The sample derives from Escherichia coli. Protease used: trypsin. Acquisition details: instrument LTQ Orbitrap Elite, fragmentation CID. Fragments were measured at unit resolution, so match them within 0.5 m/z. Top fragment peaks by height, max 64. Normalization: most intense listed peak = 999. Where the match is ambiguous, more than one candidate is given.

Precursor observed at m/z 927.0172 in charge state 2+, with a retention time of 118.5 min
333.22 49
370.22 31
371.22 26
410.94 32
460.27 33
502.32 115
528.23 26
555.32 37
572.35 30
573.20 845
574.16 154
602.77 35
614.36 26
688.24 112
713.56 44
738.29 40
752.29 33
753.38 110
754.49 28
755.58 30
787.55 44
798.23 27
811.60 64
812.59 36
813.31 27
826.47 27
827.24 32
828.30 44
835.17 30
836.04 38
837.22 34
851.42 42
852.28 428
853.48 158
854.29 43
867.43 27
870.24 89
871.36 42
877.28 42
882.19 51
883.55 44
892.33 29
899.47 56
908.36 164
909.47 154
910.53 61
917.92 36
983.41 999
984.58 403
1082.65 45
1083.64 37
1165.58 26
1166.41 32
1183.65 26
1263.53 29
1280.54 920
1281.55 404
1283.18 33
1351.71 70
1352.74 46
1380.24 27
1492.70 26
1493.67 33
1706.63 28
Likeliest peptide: [+26.0157]-ITFNAPTVPVVNNVDVK
Reliability: high
Theoretical neutral mass: 1852.0094 Da
Error: +5.6 ppm
Matched intensity: 74%
Bond coverage: 9 of 16
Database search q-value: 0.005
From protein: Malonyl CoA-acyl carrier protein transacylase (fabD, Q8X8I7)
Organism: Escherichia coli
Neutral mass: 1852.020 Da
Residues whose order the peaks leave open: I1-N4, P9-V11, D15-V16
Annotated peaks:
370.22  b3-18
460.27  y4
502.32  b4
555.32  b5-18
573.20  b5
688.24  y6
753.38  b7-18
754.49  b7-18 isotope
852.28  b8-18
853.48  b8-18 isotope
870.24  b8
871.36  b8 isotope
917.92  precursor-18^2
983.41  y9
984.58  y9 isotope
1082.65  y10
1083.64  y10 isotope
1183.65  y11
1263.53  y12-17
1280.54  y12
1281.55  y12 isotope
1351.71  y13
1352.74  y13 isotope
1492.70  b14
1706.63  b16